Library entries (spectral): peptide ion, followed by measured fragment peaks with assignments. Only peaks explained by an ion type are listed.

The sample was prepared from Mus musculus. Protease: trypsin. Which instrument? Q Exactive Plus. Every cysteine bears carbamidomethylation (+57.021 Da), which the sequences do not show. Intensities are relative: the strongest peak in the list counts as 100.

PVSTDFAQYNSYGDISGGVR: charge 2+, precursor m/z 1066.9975
- 169.132,75 [a2]
- 175.119,44 [y1]
- 284.161,37 [b3]
- 367.199,37 [b4-H2O]
- 475.261,51 [y5]
- 588.339,73 [y6]
- 760.399,49 [y8]
- 1124.525,84 [y11]
- 1287.592,100 [y12]
- 1415.632,73 [y13]
- 1486.696,56 [y14]
- 1936.864,55 [y18]
P(correct): 0.99

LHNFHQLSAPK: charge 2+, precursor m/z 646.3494
- 101.071,3 [imm(Q)]
- 110.071,42 [imm(H)]
- 129.102,28 [y1-H2O]
- 130.086,8 [y1-NH3]
- 147.113,21 [y1]
- 169.097,7 [internal AP]
- 173.128,49 [internal LS-CO]
- 183.113,10 [internal LS-H2O]
- 201.123,19 [internal LS]
- 223.155,26 [a2]
- 226.154,25 [y2-H2O]
- 238.119,16 [internal SAP-H2O]
- 242.149,3 [internal QL]
- 244.165,99 [y2]
- 251.150,100 [b2]
- 252.109,8 [internal HN]
- 256.129,6 [internal SAP]
- 266.125,3 [internal HQ]
- 315.202,13 [y3]
- 347.183,4 [b3-H2O]
- 365.193,25 [b3]
- 379.208,3 [internal HQL]
- 389.193,8 [b6^2]
- 399.177,8 [internal HNF]
- 402.236,13 [y4]
- 445.737,3 [b7^2]
- 480.248,7 [b8-H2O^2]
- 512.259,8 [b4]
- 515.319,9 [y5]
- 515.766,3 [b9-H2O^2]
- 521.275,9 [y9^2]
- 527.236,12 [internal NFHQ]
- 581.294,7 [y10-NH3^2]
- 589.807,36 [y10^2]
- 621.327,4 [a5]
- 643.375,13 [y6]
- 649.319,7 [b5]
- 777.374,15 [b6]
- 927.502,19 [y8]
- 959.473,4 [b8-H2O]
- 977.490,3 [b8]
- 1024.515,6 [y9-NH3]
- 1030.520,11 [b9-H2O]
- 1031.503,6 [b9-NH3]
- 1041.546,46 [y9]
- 1048.531,13 [b9]
P(correct): 0.99

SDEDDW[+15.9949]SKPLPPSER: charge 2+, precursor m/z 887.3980
- 175.119,17 [y1]
- 203.066,4 [b2]
- 216.132,3 [internal SK]
- 245.075,2 [internal DE]
- 272.102,6 [internal W[+15.9949]S-H2O]
- 290.112,4 [internal W[+15.9949]S]
- 318.108,3 [internal DW[+15.9949]]
- 332.107,2 [b3]
- 360.103,3 [internal DED]
- 488.245,10 [y4]
- 544.157,4 [b5-H2O]
- 562.163,8 [b5]
- 568.271,7 [y5-NH3]
- 585.296,66 [y5]
- 597.815,14 [y10-H2O^2]
- 606.818,2 [y10^2]
- 664.334,4 [y11^2]
- 698.375,2 [y6]
- 764.234,4 [b6]
- 786.371,7 [y13^2]
- 795.434,100 [y7]
- 851.262,2 [b7]
- 878.390,7 [precursor-H2O^2]
- 923.522,14 [y8]
- 1010.551,15 [y9]
- 1189.497,7 [b10]
- 1212.623,3 [y10]
P(correct): 0.90